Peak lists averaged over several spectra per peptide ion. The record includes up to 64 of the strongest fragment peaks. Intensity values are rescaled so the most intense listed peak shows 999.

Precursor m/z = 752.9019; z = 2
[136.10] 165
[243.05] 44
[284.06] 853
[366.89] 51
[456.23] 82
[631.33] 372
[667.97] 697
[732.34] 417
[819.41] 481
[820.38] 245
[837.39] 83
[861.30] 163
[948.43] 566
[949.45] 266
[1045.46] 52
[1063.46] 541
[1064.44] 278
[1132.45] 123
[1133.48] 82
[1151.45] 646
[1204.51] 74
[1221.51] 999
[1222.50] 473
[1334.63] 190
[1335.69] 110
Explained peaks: y12 = 1221.51, b3 = 284.06, y13++ = 667.97, y9 = 948.43, y10 = 1063.46, y8 = 819.41, y12 M+1 = 1222.50, y7 = 732.34, y6 = 631.33, y10 M+1 = 1064.44, y9 M+1 = 949.45, y8 M+1 = 820.38, y13 = 1334.63, y11-H2O = 1132.45, y13 M+1 = 1335.69, y4-NH3 = 456.23, y12-NH3 = 1204.51, y10-H2O = 1045.46, y7++ = 366.89
Ranked matches:
- GILASDESTGTIGKR (prob. 0.99)
PTMs: none
Molecular formula: C62H109N19O24
Intensity explained: 85%
Residues the ladder does not order: G1-I2, A4-S5, G10-R15

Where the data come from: The biological material was derived from Zea mays. Acquired with HCD fragmentation. Fragment masses are of low resolution, good to about 0.5 m/z.